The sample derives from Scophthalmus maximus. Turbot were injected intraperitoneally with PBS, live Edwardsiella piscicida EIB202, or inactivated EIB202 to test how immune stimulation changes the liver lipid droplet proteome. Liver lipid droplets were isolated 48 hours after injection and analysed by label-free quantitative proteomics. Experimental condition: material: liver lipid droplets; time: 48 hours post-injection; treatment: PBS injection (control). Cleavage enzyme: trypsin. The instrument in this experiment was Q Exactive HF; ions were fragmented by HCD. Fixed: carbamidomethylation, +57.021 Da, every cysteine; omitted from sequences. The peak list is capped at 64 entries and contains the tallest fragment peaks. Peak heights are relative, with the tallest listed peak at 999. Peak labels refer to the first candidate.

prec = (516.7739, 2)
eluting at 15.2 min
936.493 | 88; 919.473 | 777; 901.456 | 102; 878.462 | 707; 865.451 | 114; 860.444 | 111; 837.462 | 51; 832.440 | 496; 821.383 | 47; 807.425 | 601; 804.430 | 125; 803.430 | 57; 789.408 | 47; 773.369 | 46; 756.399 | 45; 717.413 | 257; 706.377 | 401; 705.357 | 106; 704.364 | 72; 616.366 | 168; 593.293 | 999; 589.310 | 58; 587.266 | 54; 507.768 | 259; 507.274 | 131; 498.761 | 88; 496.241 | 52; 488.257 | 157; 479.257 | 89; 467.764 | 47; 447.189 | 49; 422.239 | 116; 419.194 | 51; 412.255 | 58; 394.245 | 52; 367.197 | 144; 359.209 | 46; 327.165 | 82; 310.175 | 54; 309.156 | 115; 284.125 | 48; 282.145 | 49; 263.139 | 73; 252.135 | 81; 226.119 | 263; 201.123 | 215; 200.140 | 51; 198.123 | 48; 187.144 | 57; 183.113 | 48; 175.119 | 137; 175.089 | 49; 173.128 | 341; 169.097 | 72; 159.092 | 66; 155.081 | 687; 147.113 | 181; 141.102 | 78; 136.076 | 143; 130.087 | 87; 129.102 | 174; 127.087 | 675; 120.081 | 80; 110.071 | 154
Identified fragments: 593.29 (y5); 878.46 (y8); 155.08 (b2); 127.09 (a2); 807.43 (y7); 706.38 (y6); 226.12 (b3); 507.77 (prec-H2O(2+)); 147.11 (y1); 129.10 (y1-H2O); 488.26 (y9(2+)); 367.20 (y3); 136.08 (immonium Y); 422.24 (b5-H2O); 309.16 (b4-H2O); 860.44 (y8-H2O); 705.36 (b8-H2O); 479.26 (y9-H2O(2+)); 130.09 (y1-NH3); 327.17 (b4); 141.10 (int PA-CO); 169.10 (int PA); 310.18 (y2); 496.24 (y4); 447.19 (int PEGY); 198.12 (a3); 284.13 (int PEG); 789.41 (y7-H2O)
Leading candidate: GPATLPEGYK
Posterior probability: 99%
Runners-up: nothing close
PTMs: none; Calculated monoisotopic mass: 1031.5288 Da; Intensity explained: 60%; Backbone bonds with an ion: 9 of 9; Measured neutral mass: 1031.533 Da; Residues whose order the peaks leave open: none